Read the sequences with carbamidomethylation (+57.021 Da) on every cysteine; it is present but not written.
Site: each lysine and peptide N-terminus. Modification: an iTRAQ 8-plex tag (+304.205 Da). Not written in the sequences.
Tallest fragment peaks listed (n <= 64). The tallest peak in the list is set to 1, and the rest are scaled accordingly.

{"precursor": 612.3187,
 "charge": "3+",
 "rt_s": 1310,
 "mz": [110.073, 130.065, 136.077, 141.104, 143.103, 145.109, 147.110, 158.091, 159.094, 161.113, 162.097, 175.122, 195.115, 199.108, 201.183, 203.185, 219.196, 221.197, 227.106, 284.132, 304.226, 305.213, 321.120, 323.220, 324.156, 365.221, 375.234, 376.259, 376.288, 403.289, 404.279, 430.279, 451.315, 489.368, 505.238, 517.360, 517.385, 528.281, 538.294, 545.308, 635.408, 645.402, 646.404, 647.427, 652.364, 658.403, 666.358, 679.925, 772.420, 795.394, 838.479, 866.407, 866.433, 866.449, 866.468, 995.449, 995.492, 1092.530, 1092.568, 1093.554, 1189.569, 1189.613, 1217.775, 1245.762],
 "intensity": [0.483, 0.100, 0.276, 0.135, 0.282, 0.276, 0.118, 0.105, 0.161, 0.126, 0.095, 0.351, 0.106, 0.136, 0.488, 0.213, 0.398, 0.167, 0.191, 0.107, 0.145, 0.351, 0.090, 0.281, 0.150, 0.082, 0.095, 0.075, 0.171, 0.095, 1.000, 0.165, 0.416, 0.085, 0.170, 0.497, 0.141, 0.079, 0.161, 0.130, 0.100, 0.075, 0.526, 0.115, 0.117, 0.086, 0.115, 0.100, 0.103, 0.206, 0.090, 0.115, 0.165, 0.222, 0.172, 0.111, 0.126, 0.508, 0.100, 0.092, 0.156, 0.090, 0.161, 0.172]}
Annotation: y1 at 175.122, y3 at 375.234, y4 at 538.294, y5 at 666.358, y6 at 795.394, y7 at 866.433, y8 at 995.492, y9 at 1092.530, y10 at 1189.569, b1 at 404.279, b2 at 517.360, b3 at 646.404, y1-NH3 at 158.091, a1 at 376.288, a2 at 489.368, internal EPP at 324.156, immonium Y at 136.077, cleaved tag at 305.213
Sequence: VLEPPEAEQYTVR
ID confidence: 99%
PTMs: only the fixed ones
Elemental formula: C75[13C]7H131N20[15N]O26
Precursor mass error: -23.8 ppm
Intensity explained: 40%
Bond coverage: 11 of 12
Neutral mass: 1833.934 Da
Order taken from the database: T11-V12

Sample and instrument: The sample comes from Arachis hypogaea. Sample details: run type: fraction series; material: shell; extract: high-pH reversed-phase peptide fraction; itraq channels: mixed treatment conditions. Proteins were proteolysed with trypsin. Instrument = TripleTOF 5600.